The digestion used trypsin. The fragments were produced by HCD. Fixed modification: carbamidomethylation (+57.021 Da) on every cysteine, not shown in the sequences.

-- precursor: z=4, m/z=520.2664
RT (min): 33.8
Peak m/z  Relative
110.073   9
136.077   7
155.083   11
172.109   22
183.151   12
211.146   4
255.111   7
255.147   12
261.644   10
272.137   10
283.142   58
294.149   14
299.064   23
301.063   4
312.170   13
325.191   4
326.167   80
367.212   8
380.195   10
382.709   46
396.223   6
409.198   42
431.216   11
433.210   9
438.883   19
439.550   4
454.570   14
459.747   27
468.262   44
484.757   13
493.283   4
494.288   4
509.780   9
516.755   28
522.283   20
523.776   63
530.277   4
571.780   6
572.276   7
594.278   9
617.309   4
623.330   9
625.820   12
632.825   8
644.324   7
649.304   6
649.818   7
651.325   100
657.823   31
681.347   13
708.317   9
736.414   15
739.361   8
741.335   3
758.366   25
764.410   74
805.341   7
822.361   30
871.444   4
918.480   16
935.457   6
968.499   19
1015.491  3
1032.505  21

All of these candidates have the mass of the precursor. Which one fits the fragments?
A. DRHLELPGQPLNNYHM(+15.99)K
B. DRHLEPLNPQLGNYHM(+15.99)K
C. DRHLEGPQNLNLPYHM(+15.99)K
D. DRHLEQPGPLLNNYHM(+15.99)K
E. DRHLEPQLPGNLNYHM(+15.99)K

Answer: A

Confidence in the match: high
Peak labels:
294.149,y2 +M(+15.99)K
431.216,y3 +H
594.278,y4 +Y
708.317,y5 +N
822.361,y6 +N
935.457,y7 +L
1032.505,y8 +P
516.755,y8^2
657.823,y11^2 +PGQ
438.883,y11^3
272.137,b2 +DR
409.198,b3 +H
522.283,b4 +L
261.644,b4^2
651.325,b5 +E
326.167,b5^2
764.410,b6 +L
382.709,b6^2
918.480,b8 +PG
459.747,b8^2
523.776,b9^2 +Q
367.212,y3-CH4SO
530.277,y4-CH4SO
644.324,y5-CH4SO
758.366,y6-CH4SO
805.341,y6-NH3
871.444,y7-CH4SO
968.499,y8-CH4SO
484.757,y8-CH4SO^2
572.276,y9-NH3^2
625.820,y11-CH4SO^2
649.304,y11-NH3^2
255.111,b2-NH3
494.288,a4
623.330,a5
736.414,a6
155.083,int. PG
183.151,int. LP-CO
211.146,int. LP
283.142,int. PGQ
325.191,int. PLN
380.195,int. HLE
493.283,int. HLEL
739.361,int. PLNNYH
110.073,immonium H
136.077,immonium Y